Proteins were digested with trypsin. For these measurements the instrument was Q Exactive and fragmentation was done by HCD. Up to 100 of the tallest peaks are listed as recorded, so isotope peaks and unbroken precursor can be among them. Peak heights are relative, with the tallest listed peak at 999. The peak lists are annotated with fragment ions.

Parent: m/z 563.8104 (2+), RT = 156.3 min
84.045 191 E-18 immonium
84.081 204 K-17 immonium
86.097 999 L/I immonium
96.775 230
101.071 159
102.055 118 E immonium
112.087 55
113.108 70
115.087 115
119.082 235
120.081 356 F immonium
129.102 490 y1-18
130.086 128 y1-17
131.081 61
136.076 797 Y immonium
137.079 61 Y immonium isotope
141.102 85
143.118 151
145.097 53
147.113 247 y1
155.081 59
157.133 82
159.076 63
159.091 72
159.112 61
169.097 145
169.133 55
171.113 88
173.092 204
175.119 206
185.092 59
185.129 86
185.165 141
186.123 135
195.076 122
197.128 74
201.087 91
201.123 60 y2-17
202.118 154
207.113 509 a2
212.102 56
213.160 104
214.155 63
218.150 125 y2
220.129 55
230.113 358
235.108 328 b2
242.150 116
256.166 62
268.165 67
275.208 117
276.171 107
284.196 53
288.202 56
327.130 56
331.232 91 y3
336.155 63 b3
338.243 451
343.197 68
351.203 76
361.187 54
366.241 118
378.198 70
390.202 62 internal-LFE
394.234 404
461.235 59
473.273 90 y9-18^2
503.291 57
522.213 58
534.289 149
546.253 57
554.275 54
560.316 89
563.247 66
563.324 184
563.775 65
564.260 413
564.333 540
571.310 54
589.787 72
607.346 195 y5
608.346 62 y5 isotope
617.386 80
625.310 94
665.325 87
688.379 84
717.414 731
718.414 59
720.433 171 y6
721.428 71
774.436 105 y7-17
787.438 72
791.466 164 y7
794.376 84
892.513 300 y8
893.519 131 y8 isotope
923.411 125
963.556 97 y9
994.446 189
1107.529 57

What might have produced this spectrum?
YATALFELAK, 0.99

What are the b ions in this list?
b2 and b3.

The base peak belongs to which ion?
Identity of m/z 86.097: L/I immonium - the immonium ion of leucine or isoleucine.

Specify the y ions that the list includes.
y1, y2, y3, y5, y6, y7, y8 and y9.